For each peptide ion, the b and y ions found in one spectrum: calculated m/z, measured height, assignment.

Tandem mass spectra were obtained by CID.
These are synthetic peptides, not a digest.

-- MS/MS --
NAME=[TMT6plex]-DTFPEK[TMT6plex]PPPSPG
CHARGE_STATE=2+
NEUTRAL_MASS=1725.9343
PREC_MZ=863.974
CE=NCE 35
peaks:
  mass = 1382.752, RelativeIntensity = 40, ion = y11
  mass = 1281.704, RelativeIntensity = 30, ion = y10
  mass = 1273.719, RelativeIntensity = 60, ion = b7
  mass = 1176.667, RelativeIntensity = 829, ion = b6
  mass = 1134.636, RelativeIntensity = 180, ion = y9
  mass = 908.540, RelativeIntensity = 100, ion = y7
  mass = 826.458, RelativeIntensity = 80, ion = b11++
  mass = 819.409, RelativeIntensity = 160, ion = b5
  mass = 777.932, RelativeIntensity = 999, ion = b10++
  mass = 734.416, RelativeIntensity = 60, ion = b9++
  mass = 691.880, RelativeIntensity = 60, ion = y11++
  mass = 690.366, RelativeIntensity = 20, ion = b4
  mass = 685.890, RelativeIntensity = 100, ion = b8++
  mass = 637.363, RelativeIntensity = 190, ion = b7++
  mass = 593.313, RelativeIntensity = 220, ion = b3
  mass = 588.837, RelativeIntensity = 250, ion = b6++
  mass = 567.821, RelativeIntensity = 10, ion = y9++
  mass = 551.282, RelativeIntensity = 559, ion = y6
  mass = 454.774, RelativeIntensity = 90, ion = y7++
  mass = 454.230, RelativeIntensity = 230, ion = y5
  mass = 446.245, RelativeIntensity = 70, ion = b2
  mass = 357.177, RelativeIntensity = 30, ion = y4
  mass = 345.197, RelativeIntensity = 180, ion = b1

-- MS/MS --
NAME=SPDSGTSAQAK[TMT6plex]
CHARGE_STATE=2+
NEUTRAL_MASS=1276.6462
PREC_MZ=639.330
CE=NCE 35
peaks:
  mass = 1093.569, RelativeIntensity = 80, ion = y9
  mass = 978.542, RelativeIntensity = 200, ion = y8
  mass = 902.385, RelativeIntensity = 170, ion = b10
  mass = 891.510, RelativeIntensity = 340, ion = y7
  mass = 834.488, RelativeIntensity = 300, ion = y6
  mass = 831.348, RelativeIntensity = 210, ion = b9
  mass = 733.441, RelativeIntensity = 859, ion = y5
  mass = 703.289, RelativeIntensity = 140, ion = b8
  mass = 646.409, RelativeIntensity = 559, ion = y4
  mass = 632.252, RelativeIntensity = 10, ion = b7
  mass = 595.814, RelativeIntensity = 360, ion = y10++
  mass = 575.371, RelativeIntensity = 999, ion = y3
  mass = 547.288, RelativeIntensity = 70, ion = y9++
  mass = 545.220, RelativeIntensity = 150, ion = b6
  mass = 489.775, RelativeIntensity = 80, ion = y8++
  mass = 447.313, RelativeIntensity = 979, ion = y2
  mass = 446.258, RelativeIntensity = 50, ion = y7++
  mass = 444.173, RelativeIntensity = 60, ion = b5
  mass = 417.748, RelativeIntensity = 10, ion = y6++
  mass = 387.151, RelativeIntensity = 110, ion = b4
  mass = 376.276, RelativeIntensity = 679, ion = y1
  mass = 300.119, RelativeIntensity = 150, ion = b3
  mass = 185.092, RelativeIntensity = 10, ion = b2

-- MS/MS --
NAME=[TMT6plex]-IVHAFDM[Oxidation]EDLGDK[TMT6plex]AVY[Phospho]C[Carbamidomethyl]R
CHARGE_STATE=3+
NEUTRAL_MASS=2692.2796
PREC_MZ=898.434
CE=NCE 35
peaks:
  mass = 1634.745, RelativeIntensity = 10, ion = y11
  mass = 1588.751, RelativeIntensity = 250, ion = b12
  mass = 1505.702, RelativeIntensity = 20, ion = y10
  mass = 1473.724, RelativeIntensity = 20, ion = b11
  mass = 1416.703, RelativeIntensity = 30, ion = b10
  mass = 1390.675, RelativeIntensity = 70, ion = y9
  mass = 1303.619, RelativeIntensity = 420, ion = b9
  mass = 1277.591, RelativeIntensity = 90, ion = y8
  mass = 1260.091, RelativeIntensity = 140, ion = b17++
  mass = 1220.570, RelativeIntensity = 360, ion = y7
  mass = 1188.592, RelativeIntensity = 250, ion = b8
  mass = 1180.076, RelativeIntensity = 100, ion = b16++
  mass = 1176.024, RelativeIntensity = 290, ion = y17++
  mass = 1126.489, RelativeIntensity = 220, ion = y16++
  mass = 1105.543, RelativeIntensity = 150, ion = y6
  mass = 1059.549, RelativeIntensity = 120, ion = b7
  mass = 1058.561, RelativeIntensity = 450, ion = b15++
  mass = 1057.960, RelativeIntensity = 210, ion = y15++
  mass = 1022.441, RelativeIntensity = 150, ion = y14++
  mass = 1009.027, RelativeIntensity = 150, ion = b14++
  mass = 973.508, RelativeIntensity = 220, ion = b13++
  mass = 948.907, RelativeIntensity = 100, ion = y13++
  mass = 912.514, RelativeIntensity = 639, ion = b6
  mass = 891.394, RelativeIntensity = 80, ion = y12++
  mass = 817.876, RelativeIntensity = 390, ion = y11++
  mass = 797.487, RelativeIntensity = 300, ion = b5
  mass = 753.355, RelativeIntensity = 380, ion = y10++
  mass = 748.285, RelativeIntensity = 250, ion = y5
  mass = 737.366, RelativeIntensity = 100, ion = b11++
  mass = 708.855, RelativeIntensity = 120, ion = b10++
  mass = 695.841, RelativeIntensity = 819, ion = y9++
  mass = 677.248, RelativeIntensity = 280, ion = y4
  mass = 652.313, RelativeIntensity = 190, ion = b9++
  mass = 650.419, RelativeIntensity = 230, ion = b4
  mass = 639.299, RelativeIntensity = 240, ion = y8++
  mass = 610.788, RelativeIntensity = 160, ion = y7++
  mass = 594.800, RelativeIntensity = 90, ion = b8++
  mass = 579.382, RelativeIntensity = 280, ion = b3
  mass = 578.179, RelativeIntensity = 280, ion = y3
  mass = 553.275, RelativeIntensity = 999, ion = y6++
  mass = 530.278, RelativeIntensity = 90, ion = b7++
  mass = 456.761, RelativeIntensity = 100, ion = b6++
  mass = 442.323, RelativeIntensity = 250, ion = b2
  mass = 399.247, RelativeIntensity = 40, ion = b5++
  mass = 374.646, RelativeIntensity = 20, ion = y5++
  mass = 343.254, RelativeIntensity = 370, ion = b1
  mass = 339.127, RelativeIntensity = 10, ion = y4++
  mass = 335.150, RelativeIntensity = 50, ion = y2
  mass = 325.713, RelativeIntensity = 10, ion = b4++
  mass = 289.593, RelativeIntensity = 20, ion = y3++

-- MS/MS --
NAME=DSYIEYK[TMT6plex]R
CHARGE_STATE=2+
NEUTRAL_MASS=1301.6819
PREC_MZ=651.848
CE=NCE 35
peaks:
  mass = 1128.578, RelativeIntensity = 40, ion = b7
  mass = 937.567, RelativeIntensity = 10, ion = y5
  mass = 824.483, RelativeIntensity = 30, ion = y4
  mass = 695.440, RelativeIntensity = 20, ion = y3
  mass = 608.256, RelativeIntensity = 220, ion = b5
  mass = 594.335, RelativeIntensity = 999, ion = y7++
  mass = 564.792, RelativeIntensity = 10, ion = b7++
  mass = 550.819, RelativeIntensity = 40, ion = y6++
  mass = 532.377, RelativeIntensity = 10, ion = y2
  mass = 469.287, RelativeIntensity = 20, ion = y5++
  mass = 366.130, RelativeIntensity = 20, ion = b3

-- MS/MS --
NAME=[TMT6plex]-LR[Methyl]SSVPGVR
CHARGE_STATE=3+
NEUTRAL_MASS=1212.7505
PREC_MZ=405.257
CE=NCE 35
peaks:
  mass = 940.578, RelativeIntensity = 80, ion = b7
  mass = 786.503, RelativeIntensity = 40, ion = b5
  mass = 701.394, RelativeIntensity = 70, ion = y7
  mass = 614.362, RelativeIntensity = 120, ion = y6
  mass = 600.403, RelativeIntensity = 10, ion = b3
  mass = 527.330, RelativeIntensity = 60, ion = y5
  mass = 520.327, RelativeIntensity = 889, ion = b8++
  mass = 470.793, RelativeIntensity = 999, ion = b7++
  mass = 442.282, RelativeIntensity = 50, ion = b6++
  mass = 436.259, RelativeIntensity = 10, ion = y8++
  mass = 428.262, RelativeIntensity = 549, ion = y4
  mass = 393.755, RelativeIntensity = 210, ion = b5++
  mass = 351.201, RelativeIntensity = 20, ion = y7++
  mass = 344.221, RelativeIntensity = 260, ion = b4++
  mass = 343.254, RelativeIntensity = 80, ion = b1
  mass = 331.209, RelativeIntensity = 80, ion = y3
  mass = 307.685, RelativeIntensity = 20, ion = y6++
  mass = 300.705, RelativeIntensity = 70, ion = b3++
  mass = 274.187, RelativeIntensity = 30, ion = y2
  mass = 257.189, RelativeIntensity = 150, ion = b2++
  mass = 214.634, RelativeIntensity = 270, ion = y4++
  mass = 175.119, RelativeIntensity = 330, ion = y1

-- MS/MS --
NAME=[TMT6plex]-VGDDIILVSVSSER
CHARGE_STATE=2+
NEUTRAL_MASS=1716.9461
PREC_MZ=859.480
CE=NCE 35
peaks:
  mass = 1543.842, RelativeIntensity = 120, ion = b13
  mass = 1389.722, RelativeIntensity = 350, ion = y13
  mass = 1332.701, RelativeIntensity = 50, ion = y12
  mass = 1327.767, RelativeIntensity = 40, ion = b11
  mass = 1240.735, RelativeIntensity = 20, ion = b10
  mass = 1217.674, RelativeIntensity = 759, ion = y11
  mass = 1141.667, RelativeIntensity = 60, ion = b9
  mass = 1102.647, RelativeIntensity = 819, ion = y10
  mass = 1054.635, RelativeIntensity = 320, ion = b8
  mass = 989.563, RelativeIntensity = 230, ion = y9
  mass = 955.566, RelativeIntensity = 360, ion = b7
  mass = 876.479, RelativeIntensity = 220, ion = y8
  mass = 842.482, RelativeIntensity = 350, ion = b6
  mass = 763.394, RelativeIntensity = 170, ion = y7
  mass = 729.398, RelativeIntensity = 310, ion = b5
  mass = 664.326, RelativeIntensity = 280, ion = y6
  mass = 616.314, RelativeIntensity = 999, ion = b4
  mass = 577.294, RelativeIntensity = 40, ion = y5
  mass = 501.287, RelativeIntensity = 739, ion = b3
  mass = 478.226, RelativeIntensity = 90, ion = y4
  mass = 391.194, RelativeIntensity = 20, ion = y3
  mass = 386.260, RelativeIntensity = 50, ion = b2
  mass = 329.239, RelativeIntensity = 110, ion = b1
  mass = 304.162, RelativeIntensity = 10, ion = y2

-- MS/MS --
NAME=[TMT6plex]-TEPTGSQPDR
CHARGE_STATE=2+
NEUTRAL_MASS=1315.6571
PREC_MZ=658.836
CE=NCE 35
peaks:
  mass = 1142.553, RelativeIntensity = 599, ion = b9
  mass = 986.454, RelativeIntensity = 140, ion = y9
  mass = 930.473, RelativeIntensity = 430, ion = b7
  mass = 857.411, RelativeIntensity = 999, ion = y8
  mass = 802.414, RelativeIntensity = 100, ion = b6
  mass = 760.358, RelativeIntensity = 30, ion = y7
  mass = 715.382, RelativeIntensity = 80, ion = b5
  mass = 602.289, RelativeIntensity = 40, ion = y5
  mass = 557.313, RelativeIntensity = 30, ion = b3
  mass = 515.257, RelativeIntensity = 20, ion = y4
  mass = 493.731, RelativeIntensity = 10, ion = y9++
  mass = 460.260, RelativeIntensity = 649, ion = b2
  mass = 429.209, RelativeIntensity = 20, ion = y8++
  mass = 387.199, RelativeIntensity = 80, ion = y3
  mass = 331.218, RelativeIntensity = 140, ion = b1
  mass = 330.159, RelativeIntensity = 20, ion = y6++

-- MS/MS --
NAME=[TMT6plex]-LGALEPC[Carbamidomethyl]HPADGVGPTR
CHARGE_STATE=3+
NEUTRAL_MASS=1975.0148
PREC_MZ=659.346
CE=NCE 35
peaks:
  mass = 1263.590, RelativeIntensity = 20, ion = y12
  mass = 1107.582, RelativeIntensity = 80, ion = b8
  mass = 1006.506, RelativeIntensity = 90, ion = y10
  mass = 970.523, RelativeIntensity = 340, ion = b7
  mass = 901.459, RelativeIntensity = 30, ion = b16++
  mass = 869.448, RelativeIntensity = 999, ion = y9
  mass = 817.391, RelativeIntensity = 50, ion = y16++
  mass = 810.492, RelativeIntensity = 30, ion = b6
  mass = 802.409, RelativeIntensity = 40, ion = b14++
  mass = 788.880, RelativeIntensity = 10, ion = y15++
  mass = 773.898, RelativeIntensity = 80, ion = b13++
  mass = 772.395, RelativeIntensity = 100, ion = y8
  mass = 753.362, RelativeIntensity = 10, ion = y14++
  mass = 724.364, RelativeIntensity = 40, ion = b12++
  mass = 713.440, RelativeIntensity = 789, ion = b5
  mass = 701.358, RelativeIntensity = 110, ion = y7
  mass = 696.820, RelativeIntensity = 70, ion = y13++
  mass = 695.853, RelativeIntensity = 340, ion = b11++
  mass = 638.339, RelativeIntensity = 130, ion = b10++
  mass = 632.299, RelativeIntensity = 500, ion = y12++
  mass = 602.821, RelativeIntensity = 20, ion = b9++
  mass = 586.331, RelativeIntensity = 380, ion = y6
  mass = 584.397, RelativeIntensity = 120, ion = b4
  mass = 583.772, RelativeIntensity = 10, ion = y11++
  mass = 554.295, RelativeIntensity = 180, ion = b8++
  mass = 529.309, RelativeIntensity = 20, ion = y5
  mass = 503.757, RelativeIntensity = 70, ion = y10++
  mass = 471.313, RelativeIntensity = 60, ion = b3
  mass = 435.227, RelativeIntensity = 100, ion = y9++
  mass = 430.241, RelativeIntensity = 80, ion = y4
  mass = 400.276, RelativeIntensity = 20, ion = b2
  mass = 373.219, RelativeIntensity = 10, ion = y3
  mass = 343.254, RelativeIntensity = 20, ion = b1

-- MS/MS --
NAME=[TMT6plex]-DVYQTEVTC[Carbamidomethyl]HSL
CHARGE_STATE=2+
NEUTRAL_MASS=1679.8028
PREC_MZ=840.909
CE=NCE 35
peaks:
  mass = 1325.625, RelativeIntensity = 294, ion = b9
  mass = 1237.552, RelativeIntensity = 59, ion = y10
  mass = 1165.594, RelativeIntensity = 529, ion = b8
  mass = 1064.546, RelativeIntensity = 999, ion = b7
  mass = 965.478, RelativeIntensity = 823, ion = b6
  mass = 946.430, RelativeIntensity = 118, ion = y8
  mass = 735.387, RelativeIntensity = 529, ion = b4
  mass = 731.845, RelativeIntensity = 294, ion = b10++
  mass = 716.340, RelativeIntensity = 353, ion = y6
  mass = 619.280, RelativeIntensity = 118, ion = y10++
  mass = 617.271, RelativeIntensity = 470, ion = y5
  mass = 607.329, RelativeIntensity = 353, ion = b3
  mass = 516.224, RelativeIntensity = 294, ion = y4
  mass = 444.266, RelativeIntensity = 294, ion = b2
  mass = 356.193, RelativeIntensity = 470, ion = y3
  mass = 345.197, RelativeIntensity = 411, ion = b1

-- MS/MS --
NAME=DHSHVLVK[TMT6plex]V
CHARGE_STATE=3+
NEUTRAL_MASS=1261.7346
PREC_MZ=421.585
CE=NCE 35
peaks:
  mass = 689.337, RelativeIntensity = 60, ion = b6
  mass = 687.497, RelativeIntensity = 45, ion = y4
  mass = 576.253, RelativeIntensity = 194, ion = b5
  mass = 574.413, RelativeIntensity = 298, ion = y3
  mass = 573.335, RelativeIntensity = 104, ion = b8++
  mass = 505.832, RelativeIntensity = 89, ion = y7++
  mass = 477.184, RelativeIntensity = 104, ion = b4
  mass = 475.344, RelativeIntensity = 313, ion = y2
  mass = 394.706, RelativeIntensity = 343, ion = b7++
  mass = 345.172, RelativeIntensity = 999, ion = b6++
  mass = 344.252, RelativeIntensity = 149, ion = y4++
  mass = 340.125, RelativeIntensity = 60, ion = b3
  mass = 288.630, RelativeIntensity = 75, ion = b5++
  mass = 253.093, RelativeIntensity = 30, ion = b2

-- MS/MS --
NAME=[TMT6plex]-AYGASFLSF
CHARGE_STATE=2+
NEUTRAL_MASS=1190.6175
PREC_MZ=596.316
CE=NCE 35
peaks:
  mass = 1026.546, RelativeIntensity = 129, ion = b8
  mass = 939.514, RelativeIntensity = 999, ion = b7
  mass = 826.430, RelativeIntensity = 387, ion = b6
  mass = 679.361, RelativeIntensity = 97, ion = b5
  mass = 521.292, RelativeIntensity = 64, ion = b3
  mass = 513.271, RelativeIntensity = 193, ion = y4
  mass = 464.271, RelativeIntensity = 32, ion = b2
  mass = 366.202, RelativeIntensity = 97, ion = y3
  mass = 301.207, RelativeIntensity = 32, ion = b1
  mass = 253.118, RelativeIntensity = 483, ion = y2

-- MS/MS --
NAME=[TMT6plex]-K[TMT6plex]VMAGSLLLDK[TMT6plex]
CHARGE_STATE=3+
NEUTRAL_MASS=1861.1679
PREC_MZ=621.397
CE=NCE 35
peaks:
  mass = 1275.754, RelativeIntensity = 10, ion = y10
  mass = 1258.796, RelativeIntensity = 20, ion = b8
  mass = 1176.686, RelativeIntensity = 20, ion = y9
  mass = 1145.712, RelativeIntensity = 40, ion = b7
  mass = 1045.646, RelativeIntensity = 60, ion = y8
  mass = 1032.628, RelativeIntensity = 50, ion = b6
  mass = 974.608, RelativeIntensity = 80, ion = y7
  mass = 945.596, RelativeIntensity = 20, ion = b5
  mass = 917.587, RelativeIntensity = 40, ion = y6
  mass = 888.574, RelativeIntensity = 20, ion = b4
  mass = 830.555, RelativeIntensity = 80, ion = y5
  mass = 817.537, RelativeIntensity = 80, ion = b3
  mass = 743.957, RelativeIntensity = 839, ion = b10++
  mass = 717.471, RelativeIntensity = 400, ion = y4
  mass = 686.497, RelativeIntensity = 440, ion = b2
  mass = 629.901, RelativeIntensity = 639, ion = b8++
  mass = 604.387, RelativeIntensity = 589, ion = y3
  mass = 588.847, RelativeIntensity = 20, ion = y9++
  mass = 587.428, RelativeIntensity = 40, ion = b1
  mass = 573.359, RelativeIntensity = 909, ion = b7++
  mass = 516.817, RelativeIntensity = 999, ion = b6++
  mass = 491.303, RelativeIntensity = 460, ion = y2
  mass = 473.301, RelativeIntensity = 210, ion = b5++
  mass = 444.791, RelativeIntensity = 180, ion = b4++
  mass = 409.272, RelativeIntensity = 240, ion = b3++
  mass = 376.276, RelativeIntensity = 559, ion = y1
  mass = 359.239, RelativeIntensity = 20, ion = y4++
  mass = 343.752, RelativeIntensity = 90, ion = b2++
  mass = 294.218, RelativeIntensity = 50, ion = b1++

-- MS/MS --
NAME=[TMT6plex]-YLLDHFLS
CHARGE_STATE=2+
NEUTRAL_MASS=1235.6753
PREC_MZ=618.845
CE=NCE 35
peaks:
  mass = 1018.556, RelativeIntensity = 10, ion = b6
  mass = 871.488, RelativeIntensity = 140, ion = b5
  mass = 734.429, RelativeIntensity = 170, ion = b4
  mass = 566.324, RelativeIntensity = 759, ion = b7++
  mass = 509.782, RelativeIntensity = 999, ion = b6++
  mass = 506.318, RelativeIntensity = 30, ion = b2
  mass = 503.261, RelativeIntensity = 20, ion = y4
  mass = 436.247, RelativeIntensity = 649, ion = b5++
  mass = 422.732, RelativeIntensity = 80, ion = y7++